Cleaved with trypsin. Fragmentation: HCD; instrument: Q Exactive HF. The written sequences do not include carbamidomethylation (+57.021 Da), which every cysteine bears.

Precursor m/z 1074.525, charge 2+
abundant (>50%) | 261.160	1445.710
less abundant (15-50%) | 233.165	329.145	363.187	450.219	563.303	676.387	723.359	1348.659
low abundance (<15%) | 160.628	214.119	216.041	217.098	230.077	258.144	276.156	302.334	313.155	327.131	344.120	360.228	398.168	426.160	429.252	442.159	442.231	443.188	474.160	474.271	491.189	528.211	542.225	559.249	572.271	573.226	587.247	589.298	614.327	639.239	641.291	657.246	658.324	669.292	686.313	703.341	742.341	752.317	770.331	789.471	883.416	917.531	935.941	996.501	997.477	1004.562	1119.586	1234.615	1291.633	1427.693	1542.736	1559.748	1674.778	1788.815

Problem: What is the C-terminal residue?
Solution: Lysine, written K.

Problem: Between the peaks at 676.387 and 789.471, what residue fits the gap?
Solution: A gap of 113.084 fits leucine or isoleucine (L/I), residue mass 113.084.

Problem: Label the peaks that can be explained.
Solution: 276.156 [y2 +EK], 363.187 [y3 +S], 450.219 [y4 +S], 563.303 [y5 +L], 676.387 [y6 +I], 789.471 [y7 +I], 917.531 [y8 +Q], 1004.562 [y9 +S], 1119.586 [y10 +D], 1234.615 [y11 +D], 1291.633 [y12 +G], 1348.659 [y13 +G], 1445.710 [y14 +P], 723.359 [y14(2+)], 1559.748 [y15 +N], 1674.778 [y16 +D], 1788.815 [y17 +N], 261.160 [b2 +FI], 360.228 [b3 +V], 474.271 [b4 +N], 589.298 [b5 +D], 703.341 [b6 +N], 258.144 [y2-H2O], 1427.693 [y14-H2O], 1542.736 [y15-NH3], 935.941 [y18-NH3(2+)], 572.271 [b5-NH3], 686.313 [b6-NH3], 233.165 [a2], 214.119 [internal VN], 230.077 [internal ND], 327.131 [internal DNP], 329.145 [internal VND], 344.120 [internal NDN], 442.159 [internal PGGDD], 442.231 [internal IVND], 443.188 [internal VNDN]

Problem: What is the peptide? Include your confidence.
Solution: FIVNDNPGGDDSQIILSSEK (99%)

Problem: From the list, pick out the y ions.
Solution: y2, y3, y4, y5, y6, y7, y8, y9, y10, y11, y12, y13, y14, y15, y16 and y17.